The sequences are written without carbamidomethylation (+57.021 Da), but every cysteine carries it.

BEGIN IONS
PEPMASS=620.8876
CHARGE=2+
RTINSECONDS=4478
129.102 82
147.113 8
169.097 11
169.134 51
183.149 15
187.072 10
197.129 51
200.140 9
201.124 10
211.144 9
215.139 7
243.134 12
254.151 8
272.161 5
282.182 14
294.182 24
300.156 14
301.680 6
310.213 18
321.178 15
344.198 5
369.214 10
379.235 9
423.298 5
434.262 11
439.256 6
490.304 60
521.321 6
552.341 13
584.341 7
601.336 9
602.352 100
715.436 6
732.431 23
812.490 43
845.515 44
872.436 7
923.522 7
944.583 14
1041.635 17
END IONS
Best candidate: AKPVILEPVFK, probability 99%
Chemical formula: C61H101N13O14
Error: +1.2 ppm
Intensity explained: 45%
Bonds covered: 7 of 10
Residues the ladder does not order: A1-K2, L6-E7, P8-V9
Matched peaks: y_1-H2O at 129.102, y_1 at 147.113, b_2 at 200.140, y_2 at 294.182, int PVI at 310.213, int PVF at 344.198, b_4-NH3 at 379.235, int PVIL at 423.298, int LEPV at 439.256, y_4 at 490.304, y_9^2 at 521.321, int PVILE at 552.341, y_5-H2O at 601.336, y_6 at 732.431, y_7 at 845.515, y_8 at 944.583, y_9 at 1041.635
Probable second peptide in the scan: ADIEPIPALSSK, charge 2, m/z 620.84; its peaks: b_2 at 187.072, b_3 at 300.156, y_3 at 321.178, y_4 at 434.262, y_6 at 602.352, y_7 at 715.436, y_8 at 812.490

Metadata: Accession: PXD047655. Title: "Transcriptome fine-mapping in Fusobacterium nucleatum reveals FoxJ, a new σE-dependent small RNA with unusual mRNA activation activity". Biological source: Fusobacterium nucleatum subsp. nucleatum ATCC 23726. Conditions of this sample: strain: ATCC 23726; material: cells; genome: NZ_CP028109.1. The peptides come from proteins digested with trypsin. The measurements used Orbitrap Fusion as the mass spectrometer and HCD for fragmentation.